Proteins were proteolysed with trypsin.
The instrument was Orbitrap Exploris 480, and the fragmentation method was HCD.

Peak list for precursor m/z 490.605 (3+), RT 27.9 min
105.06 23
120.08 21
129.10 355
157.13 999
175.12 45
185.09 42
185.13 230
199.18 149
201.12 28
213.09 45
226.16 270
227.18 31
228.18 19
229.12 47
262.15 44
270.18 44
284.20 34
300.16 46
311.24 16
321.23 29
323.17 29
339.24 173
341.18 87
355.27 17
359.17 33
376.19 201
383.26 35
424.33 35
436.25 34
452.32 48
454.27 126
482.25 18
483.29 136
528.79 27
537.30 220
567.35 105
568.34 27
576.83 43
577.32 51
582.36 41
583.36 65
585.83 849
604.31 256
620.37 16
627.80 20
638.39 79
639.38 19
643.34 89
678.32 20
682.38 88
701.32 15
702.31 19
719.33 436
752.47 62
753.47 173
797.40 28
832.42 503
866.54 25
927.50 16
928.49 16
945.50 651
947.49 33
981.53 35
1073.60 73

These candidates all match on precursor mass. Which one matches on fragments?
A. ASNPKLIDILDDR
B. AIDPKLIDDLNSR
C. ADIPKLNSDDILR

B (AIDPKLIDDLNSR).

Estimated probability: 99%
Assignments:
157.13  a2
175.12  y1
185.09  DP-CO internal
185.13  b2
201.12  ID-CO internal
213.09  DP internal
226.16  PK internal
229.12  ID internal
262.15  y2
300.16  b3
339.24  PKL internal
341.18  DPK internal
355.27  KLI internal
359.17  y3-NH3
376.19  y3
452.32  PKLI internal
454.27  IDPK internal
528.79  y9-NH3++
537.30  y9++
567.35  PKLID internal
576.83  y10-H2O++
577.32  y10-NH3++
585.83  y10++
604.31  y5
620.37  b6-H2O
638.39  b6
643.34  y11++
682.38  PKLIDD internal
701.32  y6-H2O
702.31  y6-NH3
719.33  y6
832.42  y7
945.50  y8
981.53  b9
1073.60  y9
Looks chimeric with: LLGIVPPAAK/2 at m/z 489.82, with b3 284.20, y5 483.29, y6 582.36, y8 752.47